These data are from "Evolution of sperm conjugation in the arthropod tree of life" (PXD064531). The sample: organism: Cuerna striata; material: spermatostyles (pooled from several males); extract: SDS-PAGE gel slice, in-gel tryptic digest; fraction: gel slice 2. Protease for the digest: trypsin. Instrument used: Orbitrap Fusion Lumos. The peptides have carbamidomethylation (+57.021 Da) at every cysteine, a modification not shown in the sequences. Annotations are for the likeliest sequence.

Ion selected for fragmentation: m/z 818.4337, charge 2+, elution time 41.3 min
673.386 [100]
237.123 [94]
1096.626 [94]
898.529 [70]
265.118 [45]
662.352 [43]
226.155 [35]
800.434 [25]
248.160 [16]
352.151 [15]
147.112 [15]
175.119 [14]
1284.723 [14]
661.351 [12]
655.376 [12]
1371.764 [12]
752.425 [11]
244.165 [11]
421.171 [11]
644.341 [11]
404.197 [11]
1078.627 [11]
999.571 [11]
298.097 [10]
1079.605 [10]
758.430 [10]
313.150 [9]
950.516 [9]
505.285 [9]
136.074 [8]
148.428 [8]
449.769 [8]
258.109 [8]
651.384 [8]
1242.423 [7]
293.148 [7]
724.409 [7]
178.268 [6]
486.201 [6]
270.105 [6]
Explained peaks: y1 147.112 | y2 248.160 | y6 673.386 | y8 898.529 | y8(2+) 449.769 | y9 999.571 | y10 1096.626 | y12 1284.723 | y13 1371.764 | b2 265.118 | b3 352.151 | y6-H2O 655.376 | y10-H2O 1078.627 | y10-NH3 1079.605 | b4-H2O 421.171 | a2 237.123 | PK internal 226.155 | PNT internal 313.150 | PKPNTL internal 651.384 | imm Y 136.074
First choice: TYSSTPTPKPNTLTK
Match probability: 99%
Not ruled out: none
PTMs: none
Chemical formula: C72H118N18O25
Error: +0.8 ppm
Explained intensity: 72%
Cleavages seen: 8 of 14
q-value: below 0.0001
Residues whose order the peaks leave open: T1-Y2, S4-T5, P8-K9, P10-L13